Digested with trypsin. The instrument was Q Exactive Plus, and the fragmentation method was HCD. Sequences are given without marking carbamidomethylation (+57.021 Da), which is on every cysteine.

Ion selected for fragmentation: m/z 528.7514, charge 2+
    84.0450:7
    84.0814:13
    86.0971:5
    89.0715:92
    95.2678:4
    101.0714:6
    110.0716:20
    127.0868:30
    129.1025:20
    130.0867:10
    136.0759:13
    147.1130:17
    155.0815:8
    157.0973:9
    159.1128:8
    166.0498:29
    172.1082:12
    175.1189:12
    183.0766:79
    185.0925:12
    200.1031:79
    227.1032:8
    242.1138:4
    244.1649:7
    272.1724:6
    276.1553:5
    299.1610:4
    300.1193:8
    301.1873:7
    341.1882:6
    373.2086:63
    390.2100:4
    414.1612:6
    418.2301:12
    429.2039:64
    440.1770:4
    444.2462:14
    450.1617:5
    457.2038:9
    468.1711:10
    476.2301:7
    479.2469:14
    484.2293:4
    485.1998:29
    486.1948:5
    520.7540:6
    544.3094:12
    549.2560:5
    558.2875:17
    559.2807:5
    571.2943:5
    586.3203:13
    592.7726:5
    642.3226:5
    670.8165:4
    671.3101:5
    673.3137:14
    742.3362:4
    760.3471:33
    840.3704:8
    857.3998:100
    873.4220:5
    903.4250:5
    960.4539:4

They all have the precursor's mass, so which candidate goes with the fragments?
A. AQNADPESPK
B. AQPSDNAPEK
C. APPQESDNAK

Selected: B, AQPSDNAPEK. The b and y ions that match come to 5 for A, 10 for B and 1 for C.

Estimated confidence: secure, 99%
Ion assignments: 857.40 = y8, 183.08 = b2-NH3, 200.10 = b2, 429.20 = y8++, 373.21 = y3, 760.35 = y7, 485.20 = PSDNA internal, 129.10 = y1-H2O, 147.11 = y1, 558.29 = y5, 444.25 = y4, 673.31 = y6, 84.08 = imm(K-NH3), 172.11 = a2, 185.09 = PS internal, 130.09 = y1-NH3, 157.10 = PS-CO internal, 227.10 = PE internal, 300.12 = PSD internal, 840.37 = y8-NH3, 84.05 = imm(E-H2O), 414.16 = PSDN internal, 101.07 = imm(Q), 276.16 = y2, 742.34 = y7-H2O, 484.23 = y9-H2O++